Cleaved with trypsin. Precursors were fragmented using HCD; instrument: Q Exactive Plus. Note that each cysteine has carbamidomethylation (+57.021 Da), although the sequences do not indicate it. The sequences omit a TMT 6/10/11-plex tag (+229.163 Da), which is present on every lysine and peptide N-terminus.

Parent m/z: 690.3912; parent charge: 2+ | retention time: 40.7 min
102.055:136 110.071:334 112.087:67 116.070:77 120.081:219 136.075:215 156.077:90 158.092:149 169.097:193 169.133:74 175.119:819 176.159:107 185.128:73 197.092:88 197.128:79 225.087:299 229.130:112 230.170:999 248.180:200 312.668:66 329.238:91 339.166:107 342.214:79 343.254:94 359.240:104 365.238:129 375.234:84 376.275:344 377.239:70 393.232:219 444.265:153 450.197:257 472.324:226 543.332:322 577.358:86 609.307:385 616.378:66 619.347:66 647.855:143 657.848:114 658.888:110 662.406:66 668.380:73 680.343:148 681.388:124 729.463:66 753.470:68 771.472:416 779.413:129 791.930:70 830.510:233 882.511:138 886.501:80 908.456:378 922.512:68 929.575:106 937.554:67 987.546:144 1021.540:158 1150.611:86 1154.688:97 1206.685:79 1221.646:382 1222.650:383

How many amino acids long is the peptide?
Residue count: 10.

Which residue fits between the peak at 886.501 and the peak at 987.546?
Spacing 101.045 -> threonine (T), residue mass 101.048.

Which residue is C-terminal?
Arginine [R].

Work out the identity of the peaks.
102.055 is immonium E, 112.087 is immonium R-NH3, 136.075 is immonium Y, 158.092 is y1-NH3, 175.119 is y1, 229.130 is y2-NH3, 230.170 is cleaved tag, 342.214 is y3-NH3, 359.240 is y3, 365.238 is a1, 393.232 is b1, 472.324 is y4, 609.307 is b3, 680.343 is b4, 681.388 is parent-H2O²⁺, 771.472 is y7, 779.413 is b5, 886.501 is y8, 908.456 is b6, 987.546 is y9, 1021.540 is b7

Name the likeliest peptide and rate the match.
YTDAVEILAR (99%)